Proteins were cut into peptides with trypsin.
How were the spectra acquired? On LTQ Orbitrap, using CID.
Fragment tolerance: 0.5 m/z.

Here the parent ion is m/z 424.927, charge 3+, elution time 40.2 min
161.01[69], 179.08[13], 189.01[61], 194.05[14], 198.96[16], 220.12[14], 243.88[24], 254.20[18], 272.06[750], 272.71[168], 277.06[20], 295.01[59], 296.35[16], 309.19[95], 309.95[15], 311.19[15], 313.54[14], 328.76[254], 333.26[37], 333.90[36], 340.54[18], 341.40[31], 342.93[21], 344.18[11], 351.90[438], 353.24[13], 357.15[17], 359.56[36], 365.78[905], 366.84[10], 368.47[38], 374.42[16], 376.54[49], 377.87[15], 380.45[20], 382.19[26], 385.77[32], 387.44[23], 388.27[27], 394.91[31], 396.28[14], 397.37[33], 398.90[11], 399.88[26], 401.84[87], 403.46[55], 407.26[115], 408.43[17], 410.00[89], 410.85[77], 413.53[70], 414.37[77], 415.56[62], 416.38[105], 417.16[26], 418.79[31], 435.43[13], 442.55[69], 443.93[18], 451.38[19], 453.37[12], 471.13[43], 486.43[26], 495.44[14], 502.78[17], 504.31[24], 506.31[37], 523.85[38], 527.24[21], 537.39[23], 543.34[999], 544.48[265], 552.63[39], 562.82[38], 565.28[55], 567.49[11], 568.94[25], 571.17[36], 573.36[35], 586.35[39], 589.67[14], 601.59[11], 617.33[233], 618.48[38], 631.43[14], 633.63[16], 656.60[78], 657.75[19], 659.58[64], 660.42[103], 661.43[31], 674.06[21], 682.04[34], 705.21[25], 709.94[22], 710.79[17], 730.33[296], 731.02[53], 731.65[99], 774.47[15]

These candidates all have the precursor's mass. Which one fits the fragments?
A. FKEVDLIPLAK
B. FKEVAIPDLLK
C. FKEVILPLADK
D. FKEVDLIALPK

C. Ion types: b and y; matched: 3 for A, 1 for B, 13 for C and 6 for D.

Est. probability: 85%
Interpreted peaks:
| m/z | ion |
|---|---|
| 272.06 | y5++ |
| 309.19 | b5++ |
| 328.76 | y6++ |
| 333.26 | y3 |
| 365.78 | b6++ |
| 504.31 | b4 |
| 543.34 | y5 |
| 544.48 | y5 isotope |
| 617.33 | b5 |
| 618.48 | b5 isotope |
| 730.33 | b6 |